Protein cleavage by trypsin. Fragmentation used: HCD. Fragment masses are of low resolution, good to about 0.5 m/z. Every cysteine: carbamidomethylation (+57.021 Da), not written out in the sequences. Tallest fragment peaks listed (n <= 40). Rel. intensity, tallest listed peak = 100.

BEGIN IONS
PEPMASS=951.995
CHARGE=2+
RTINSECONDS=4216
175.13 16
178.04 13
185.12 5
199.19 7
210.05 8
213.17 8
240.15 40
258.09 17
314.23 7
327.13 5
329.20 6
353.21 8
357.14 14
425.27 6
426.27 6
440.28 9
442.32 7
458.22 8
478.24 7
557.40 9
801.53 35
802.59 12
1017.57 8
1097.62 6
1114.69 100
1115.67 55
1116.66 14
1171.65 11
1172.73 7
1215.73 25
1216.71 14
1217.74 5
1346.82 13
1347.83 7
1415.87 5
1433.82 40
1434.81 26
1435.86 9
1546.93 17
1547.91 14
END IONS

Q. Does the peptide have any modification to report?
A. None.

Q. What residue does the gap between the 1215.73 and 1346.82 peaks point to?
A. The step is 131.09; methionine (M) has residue mass 131.04 and matches it.

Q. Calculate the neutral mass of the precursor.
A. 1901.975 Da, where the mass equals 2 times (m/z − 1.00728).

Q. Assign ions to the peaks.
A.
- y1, 175.13
- b3-H2O, 240.15
- b3, 258.09
- a4, 329.20
- b4, 357.14
- a5, 442.32
- y4, 478.24
- b6, 557.40
- y7, 801.53
- y7+i, 802.59
- y9, 1017.57
- y10-NH3, 1097.62
- y10, 1114.69
- y10+i, 1115.67
- a12, 1171.65
- y11, 1215.73
- y11+i, 1216.71
- y12, 1346.82
- y12+i, 1347.83
- y13-H2O, 1415.87
- y13, 1433.82
- y13+i, 1434.81
- y14, 1546.93
- y14+i, 1547.91

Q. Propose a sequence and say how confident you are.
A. GTVVLSMTPSEPIITSDR
Certainty: almost certain, 99%

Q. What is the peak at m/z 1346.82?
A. You are looking at y12 at m/z 1346.82, which corresponds to the last 12 residues (MTPSEPIITSDR), charge 1+.